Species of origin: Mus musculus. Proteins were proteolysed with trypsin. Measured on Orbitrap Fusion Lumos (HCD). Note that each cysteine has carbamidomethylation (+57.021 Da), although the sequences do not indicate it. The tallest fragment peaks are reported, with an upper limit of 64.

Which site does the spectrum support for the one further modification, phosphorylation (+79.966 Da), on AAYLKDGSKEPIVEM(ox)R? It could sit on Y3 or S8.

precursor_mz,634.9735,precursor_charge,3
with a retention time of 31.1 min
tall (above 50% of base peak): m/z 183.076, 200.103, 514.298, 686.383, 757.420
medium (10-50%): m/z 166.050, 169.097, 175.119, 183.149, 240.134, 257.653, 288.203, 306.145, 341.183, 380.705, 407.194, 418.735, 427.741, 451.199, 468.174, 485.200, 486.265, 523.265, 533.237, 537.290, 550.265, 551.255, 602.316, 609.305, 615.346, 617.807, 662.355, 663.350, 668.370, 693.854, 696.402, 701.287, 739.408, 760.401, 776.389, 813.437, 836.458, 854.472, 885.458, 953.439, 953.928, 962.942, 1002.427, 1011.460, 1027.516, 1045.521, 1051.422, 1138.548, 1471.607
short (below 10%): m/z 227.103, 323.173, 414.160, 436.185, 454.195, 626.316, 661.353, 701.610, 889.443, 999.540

It is S8, and not Y3, that fits b3 at 306.145 and b6 at 662.355. Localized to S8: AAYLKDGS(ph)KEPIVEM(ox)R.

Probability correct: 99%
Identified fragments: 760.401 y6, 550.265 y4, 696.402 y6-CH4SO, 380.705 y6++, 175.119 y1, 533.237 y4-NH3, 523.265 b10-H3PO4++, 306.145 b3, 662.355 b6, 693.854 y12-H3PO4++, 663.350 y5, 1045.521 b10-H3PO4, 486.265 y4-CH4SO, 602.316 p-H3PO4+++, 451.199 y3, 323.173 y5-H2O++, 889.443 y7